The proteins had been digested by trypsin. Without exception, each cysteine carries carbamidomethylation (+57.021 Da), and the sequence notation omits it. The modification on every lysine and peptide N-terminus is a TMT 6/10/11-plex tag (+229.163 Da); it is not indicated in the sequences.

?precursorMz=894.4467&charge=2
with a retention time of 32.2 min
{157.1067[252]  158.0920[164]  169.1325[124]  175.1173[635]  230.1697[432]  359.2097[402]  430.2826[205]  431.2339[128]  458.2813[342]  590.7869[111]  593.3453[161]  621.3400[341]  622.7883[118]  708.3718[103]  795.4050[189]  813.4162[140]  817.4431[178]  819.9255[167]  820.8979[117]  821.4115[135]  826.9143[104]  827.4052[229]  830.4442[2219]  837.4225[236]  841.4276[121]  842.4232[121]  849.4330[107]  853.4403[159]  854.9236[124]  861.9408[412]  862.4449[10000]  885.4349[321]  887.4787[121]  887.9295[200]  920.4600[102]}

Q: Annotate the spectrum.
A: y(1) (175.12); y(3) (431.23); b(1) (359.21); b(2) (458.28); b(3) (621.34); b(4) (708.37); b(5) (837.42); y(1)-18 (157.11); y(1)-17 (158.09); a(2) (430.28); a(3) (593.35); p-64(2+) (862.44); p-18(2+) (885.43); intact tag (230.17)

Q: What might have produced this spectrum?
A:
1. EVYSEM[+15.9949]LM[+15.9949]LQQR, probability 0.99

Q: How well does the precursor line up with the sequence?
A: That is an error of -0.4 ppm, since the calculated m/z is 894.4471.

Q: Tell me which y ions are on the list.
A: y1 and y3.

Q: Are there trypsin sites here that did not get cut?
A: None present.